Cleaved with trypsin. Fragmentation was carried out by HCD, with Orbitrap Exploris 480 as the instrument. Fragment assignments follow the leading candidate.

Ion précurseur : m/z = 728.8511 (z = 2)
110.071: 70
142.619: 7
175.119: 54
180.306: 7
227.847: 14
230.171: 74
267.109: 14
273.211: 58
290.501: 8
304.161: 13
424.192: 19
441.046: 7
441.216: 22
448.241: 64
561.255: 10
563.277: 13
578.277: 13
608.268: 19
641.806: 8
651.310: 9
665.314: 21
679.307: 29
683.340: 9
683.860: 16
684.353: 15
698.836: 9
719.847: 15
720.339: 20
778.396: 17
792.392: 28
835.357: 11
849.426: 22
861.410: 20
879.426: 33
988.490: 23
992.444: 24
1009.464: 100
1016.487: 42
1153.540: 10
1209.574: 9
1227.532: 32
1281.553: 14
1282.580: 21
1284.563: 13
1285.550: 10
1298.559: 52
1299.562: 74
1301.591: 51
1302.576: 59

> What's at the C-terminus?
Residue: arginine (R).

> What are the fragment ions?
{"1009.464": "y8", "230.171": "whole tag", "110.071": "H immonium", "448.241": "b1", "175.119": "y1", "1016.487": "b6", "879.426": "b5", "679.307": "b3", "792.392": "b4", "992.444": "y8-NH3", "988.490": "a6", "441.216": "y3", "849.426": "y7", "665.314": "y5", "1282.580": "b8", "861.410": "b5-H2O", "720.339": "parent-NH3^2", "608.268": "b2", "424.192": "y3-NH3", "778.396": "y6", "719.847": "parent-H2O^2", "267.109": "internal-HE", "304.161": "y2", "578.277": "y4", "1153.540": "b7", "561.255": "y4-NH3", "651.310": "a3", "641.806": "b8^2"}

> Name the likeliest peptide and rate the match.
(tmt)-W(diox)C(cam)ALSHHER (prob. 90%)

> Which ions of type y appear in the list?
y1, y2, y3, y4, y5, y6, y7 and y8.

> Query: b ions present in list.
b1, b2, b3, b4, b5, b6, b7 and b8.